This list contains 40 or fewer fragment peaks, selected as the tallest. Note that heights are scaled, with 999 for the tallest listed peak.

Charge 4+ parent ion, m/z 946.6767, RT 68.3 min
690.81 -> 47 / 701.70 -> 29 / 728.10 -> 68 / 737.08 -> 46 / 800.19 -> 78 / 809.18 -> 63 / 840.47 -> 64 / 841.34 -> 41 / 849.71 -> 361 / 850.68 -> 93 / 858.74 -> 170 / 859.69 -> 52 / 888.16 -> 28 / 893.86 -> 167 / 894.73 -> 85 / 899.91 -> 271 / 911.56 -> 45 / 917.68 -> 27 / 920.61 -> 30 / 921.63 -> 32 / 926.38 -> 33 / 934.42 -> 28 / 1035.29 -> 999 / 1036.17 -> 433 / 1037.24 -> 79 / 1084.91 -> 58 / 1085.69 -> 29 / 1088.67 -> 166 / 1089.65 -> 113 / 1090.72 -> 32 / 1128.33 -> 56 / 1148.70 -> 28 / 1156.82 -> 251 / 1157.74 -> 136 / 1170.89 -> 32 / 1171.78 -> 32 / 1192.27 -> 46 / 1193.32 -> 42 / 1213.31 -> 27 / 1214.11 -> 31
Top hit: AVEFHEDLFPDTAGSVPASDAHMWWAGDNQQVQK
ID confidence: 0.90
Also possible: none
Precursor error: -7.5 ppm; Explained intensity: 47%; Bonds covered: 4 of 33; Source protein: Coronin-7 (Coro7, Q9D2V7); Protein's organism: Mus musculus; Neutral mass: 3782.678 Da
Matched peaks:
y18²⁺ 1035.29
y14²⁺ or b16-H2O²⁺ 849.71
y21²⁺ 1156.82
b16²⁺ 858.74
b9 1088.67
b9 isotope 1089.65
y22²⁺ 1192.27

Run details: The sample derives from Mus musculus. Recorded for this sample: run type: fraction series; material: brain; extract: whole proteome, in-gel tryptic digest; fraction: 5. The digestion used trypsin. Setup: LTQ Orbitrap, CID. Fragment tolerance: 0.5 m/z.